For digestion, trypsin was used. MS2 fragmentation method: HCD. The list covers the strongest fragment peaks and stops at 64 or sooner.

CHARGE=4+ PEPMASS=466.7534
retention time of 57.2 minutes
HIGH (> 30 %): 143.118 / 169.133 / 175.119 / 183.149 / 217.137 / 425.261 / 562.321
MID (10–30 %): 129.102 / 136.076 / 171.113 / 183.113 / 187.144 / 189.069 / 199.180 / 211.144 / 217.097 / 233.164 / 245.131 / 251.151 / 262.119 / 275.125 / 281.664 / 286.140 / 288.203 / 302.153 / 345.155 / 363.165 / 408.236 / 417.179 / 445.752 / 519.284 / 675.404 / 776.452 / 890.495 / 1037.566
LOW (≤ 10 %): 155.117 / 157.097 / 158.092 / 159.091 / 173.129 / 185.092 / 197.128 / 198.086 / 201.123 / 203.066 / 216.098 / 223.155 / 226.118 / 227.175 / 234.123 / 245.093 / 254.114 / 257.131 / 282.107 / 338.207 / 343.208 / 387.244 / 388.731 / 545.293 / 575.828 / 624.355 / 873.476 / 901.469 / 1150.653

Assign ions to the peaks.
m/z 175.119: y1
m/z 288.203: y2
m/z 425.261: y3
m/z 562.321: y4
m/z 281.664: y4++
m/z 675.404: y5
m/z 338.207: y5++
m/z 776.452: y6
m/z 388.731: y6++
m/z 890.495: y7
m/z 445.752: y7++
m/z 1037.566: y8
m/z 519.284: y8++
m/z 1150.653: y9
m/z 575.828: y9++
m/z 624.355: y10++
m/z 245.131: b2
m/z 302.153: b3
m/z 158.092: y1-NH3
m/z 408.236: y3-NH3
m/z 545.293: y4-NH3
m/z 873.476: y7-NH3
m/z 217.137: a2
m/z 143.118: internal-GL-CO
m/z 157.097: internal-SP-CO
m/z 171.113: internal-GL
m/z 183.149: internal-PL-CO
m/z 185.092: internal-SP
m/z 189.069: internal-MG
m/z 198.086: internal-NT-H2O
m/z 203.066: internal-DS
m/z 211.144: internal-PL
m/z 216.098: internal-NT
m/z 223.155: internal-LH-CO
m/z 234.123: internal-FN-CO
m/z 251.151: internal-LH
m/z 262.119: internal-FN
m/z 275.125: internal-HH
m/z 286.140: internal-GLD
m/z 345.155: internal-FNT-H2O
m/z 363.165: internal-FNT
m/z 417.179: internal-MGLD

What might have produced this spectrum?
LMGLDSPLFNTLHHIR, probability 0.99